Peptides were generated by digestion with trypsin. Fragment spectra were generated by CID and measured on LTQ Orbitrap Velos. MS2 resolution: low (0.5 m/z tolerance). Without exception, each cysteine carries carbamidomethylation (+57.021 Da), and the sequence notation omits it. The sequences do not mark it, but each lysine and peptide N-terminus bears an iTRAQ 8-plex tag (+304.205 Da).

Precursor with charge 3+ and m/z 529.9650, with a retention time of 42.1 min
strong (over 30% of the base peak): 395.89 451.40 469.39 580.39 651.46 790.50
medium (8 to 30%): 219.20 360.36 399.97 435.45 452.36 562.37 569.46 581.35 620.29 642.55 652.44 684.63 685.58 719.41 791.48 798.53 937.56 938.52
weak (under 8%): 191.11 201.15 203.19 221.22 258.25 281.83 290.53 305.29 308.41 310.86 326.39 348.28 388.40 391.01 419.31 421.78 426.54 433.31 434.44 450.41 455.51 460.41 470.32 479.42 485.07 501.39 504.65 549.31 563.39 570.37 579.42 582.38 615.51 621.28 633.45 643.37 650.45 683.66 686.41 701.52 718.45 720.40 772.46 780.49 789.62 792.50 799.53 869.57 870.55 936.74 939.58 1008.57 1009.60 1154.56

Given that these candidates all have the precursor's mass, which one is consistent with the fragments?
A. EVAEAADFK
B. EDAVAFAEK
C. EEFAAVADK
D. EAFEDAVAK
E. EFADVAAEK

B - EDAVAFAEK.

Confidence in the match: very high
Fragment matches: 451.40 [y1], 580.39 [y2], 651.46 [y3], 326.39 [y3²⁺], 798.53 [y4], 399.97 [y4²⁺], 869.57 [y5], 435.45 [y5²⁺], 620.29 [b3], 719.41 [b4], 360.36 [b4²⁺], 790.50 [b5], 395.89 [b5²⁺], 937.56 [b6], 469.39 [b6²⁺], 1008.57 [b7], 569.46 [b8²⁺], 562.37 [y2-H2O], 633.45 [y3-H2O], 772.46 [b5-H2O], 460.41 [b6-H2O²⁺], 452.36 [y1 M+1], 563.39 [y2-H2O M+1], 581.35 [y2 M+1], 621.28 [b3 M+1], 652.44 [y3 M+1], 720.40 [b4 M+1], 791.48 [b5 M+1], 799.53 [y4 M+1], 870.55 [y5 M+1], 938.52 [b6 M+1], 1009.60 [b7 M+1]